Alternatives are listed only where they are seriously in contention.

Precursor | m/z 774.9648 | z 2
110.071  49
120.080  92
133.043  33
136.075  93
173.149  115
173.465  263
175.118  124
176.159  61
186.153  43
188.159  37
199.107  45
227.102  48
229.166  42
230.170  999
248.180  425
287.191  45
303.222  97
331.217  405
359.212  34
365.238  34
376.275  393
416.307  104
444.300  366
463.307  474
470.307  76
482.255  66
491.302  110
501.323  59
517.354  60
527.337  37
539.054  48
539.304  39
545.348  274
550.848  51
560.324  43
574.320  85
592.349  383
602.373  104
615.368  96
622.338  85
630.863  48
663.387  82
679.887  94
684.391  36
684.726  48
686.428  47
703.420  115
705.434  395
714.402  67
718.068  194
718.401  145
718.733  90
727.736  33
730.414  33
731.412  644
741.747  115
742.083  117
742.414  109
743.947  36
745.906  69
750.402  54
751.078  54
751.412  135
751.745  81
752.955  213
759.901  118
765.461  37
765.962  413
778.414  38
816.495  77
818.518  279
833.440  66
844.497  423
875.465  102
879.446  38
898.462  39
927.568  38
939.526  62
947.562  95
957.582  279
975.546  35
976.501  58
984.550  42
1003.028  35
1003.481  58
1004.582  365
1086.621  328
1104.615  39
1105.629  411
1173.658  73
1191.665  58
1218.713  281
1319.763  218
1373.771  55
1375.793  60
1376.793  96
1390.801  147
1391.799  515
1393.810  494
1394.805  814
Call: [+229.1629]-TLTGEIIESK[+229.1629]
Estimated confidence: almost certain
Molecular formula: C63[13C]8H123N13[15N]2O22
Precursor error: -1.7 ppm
Matched intensity: 51%
Bonds covered: 9 of 9
Species: Chaetomium thermophilum
Measured neutral mass: 1547.915 Da
Stretches of unproven order: none
Fragment annotation:
376.275: y1
463.307: y2
592.349: y3
705.434: y4
818.518: y5
947.562: y6
1004.582: y7
1105.629: y8
1218.713: y9
331.217: b1
444.300: b2
545.348: b3
602.373: b4
731.412: b5
844.497: b6
957.582: b7
1086.621: b8
1173.658: b9
527.337: b3-H2O
303.222: a1
416.307: a2
517.354: a3
703.420: a5
765.962: prec-H2O++
230.170: cleaved tag

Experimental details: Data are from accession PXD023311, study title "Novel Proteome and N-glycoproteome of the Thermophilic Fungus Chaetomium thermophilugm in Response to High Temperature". Organism(s): Thermochaetoides thermophila. Experimental condition: strain: CGMCC 3.17990; material: mycelium; medium: CCM medium; time: 3 days growth; temperature: 30, 50 and 55 °C mixed in one TMT set; fraction: 16. Cleavage enzyme: trypsin. Measured on Q Exactive Plus (HCD).